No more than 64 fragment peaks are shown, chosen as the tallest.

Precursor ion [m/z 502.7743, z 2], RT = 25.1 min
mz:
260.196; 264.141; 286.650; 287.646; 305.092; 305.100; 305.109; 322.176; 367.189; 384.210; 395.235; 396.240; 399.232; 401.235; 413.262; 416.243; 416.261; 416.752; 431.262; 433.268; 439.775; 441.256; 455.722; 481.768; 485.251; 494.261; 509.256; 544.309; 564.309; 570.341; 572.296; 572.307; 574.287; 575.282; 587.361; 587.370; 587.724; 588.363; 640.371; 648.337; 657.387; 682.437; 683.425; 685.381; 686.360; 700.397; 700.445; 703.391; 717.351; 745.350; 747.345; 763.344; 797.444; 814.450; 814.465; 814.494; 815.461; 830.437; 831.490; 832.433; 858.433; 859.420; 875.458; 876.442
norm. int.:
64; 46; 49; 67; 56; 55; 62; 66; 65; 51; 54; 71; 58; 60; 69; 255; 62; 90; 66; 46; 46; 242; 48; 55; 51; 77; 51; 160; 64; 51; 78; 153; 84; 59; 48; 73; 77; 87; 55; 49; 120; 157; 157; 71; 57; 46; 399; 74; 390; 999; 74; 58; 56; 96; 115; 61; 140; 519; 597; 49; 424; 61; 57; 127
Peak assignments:
260.20 → y2
431.26 → y4
587.36 → y5
700.45 → y6
831.49 → y7
416.24 → y7(2+)
305.10 → b2
574.29 → b4
287.65 → b4(2+)
745.35 → b6
858.43 → b7
570.34 → y5-NH3
683.43 → y6-NH3
814.47 → y7-NH3
717.35 → a6
830.44 → a7
494.26 → precursor-NH3(2+)
401.24 → int(MLR)
441.26 → int(LRGN)
Rank 1: [+42.0106]-MMLRGNLK
Est. probability: 0.99
Could also be: n/a
PTMs: acetylation on the N-terminus; Theoretical neutral mass: 1003.5307 Da; Precursor error: +3.3 ppm; Intensity explained: 59%; Protein: Paraspeckle component 1 (Pspc1, Q8R326); Position in protein: 1-8

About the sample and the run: Organism: Mus musculus. The sample: material: cerebellum; extract: endogenous peptide extract. The samples were not digested with a protease. Acquired on timsTOF HT.